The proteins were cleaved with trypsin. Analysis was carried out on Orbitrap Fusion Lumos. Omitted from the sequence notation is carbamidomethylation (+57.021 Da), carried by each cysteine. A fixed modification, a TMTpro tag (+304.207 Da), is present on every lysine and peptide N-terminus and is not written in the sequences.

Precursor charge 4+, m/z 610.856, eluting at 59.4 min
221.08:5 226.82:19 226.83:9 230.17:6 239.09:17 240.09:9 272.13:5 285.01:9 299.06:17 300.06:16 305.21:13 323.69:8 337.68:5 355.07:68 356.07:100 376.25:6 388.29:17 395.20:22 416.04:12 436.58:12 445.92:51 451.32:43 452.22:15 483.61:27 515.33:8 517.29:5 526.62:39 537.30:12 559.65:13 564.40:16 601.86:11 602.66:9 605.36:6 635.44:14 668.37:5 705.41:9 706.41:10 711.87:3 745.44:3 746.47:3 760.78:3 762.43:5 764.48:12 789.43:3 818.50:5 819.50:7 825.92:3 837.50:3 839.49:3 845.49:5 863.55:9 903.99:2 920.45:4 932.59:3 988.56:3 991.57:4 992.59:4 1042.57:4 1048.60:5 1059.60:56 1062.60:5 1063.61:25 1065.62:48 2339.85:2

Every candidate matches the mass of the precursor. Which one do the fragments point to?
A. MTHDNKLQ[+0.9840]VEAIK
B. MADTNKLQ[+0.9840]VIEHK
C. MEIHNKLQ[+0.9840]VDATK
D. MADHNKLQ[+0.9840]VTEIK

A fits best.

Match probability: 99%
Fragment ions:
m/z 451.32: y1
m/z 564.40: y2
m/z 635.44: y3
m/z 764.48: y4
m/z 863.55: y5
m/z 992.59: y6
m/z 537.30: b2
m/z 337.68: b3++
m/z 395.20: b4++
m/z 452.22: b5++
m/z 668.37: b6++
m/z 445.92: b6+++
m/z 483.61: b7+++
m/z 789.43: b8++
m/z 526.62: b8+++
m/z 559.65: b9+++
m/z 602.66: b10+++
m/z 746.47: y4-H2O
m/z 305.21: tag ion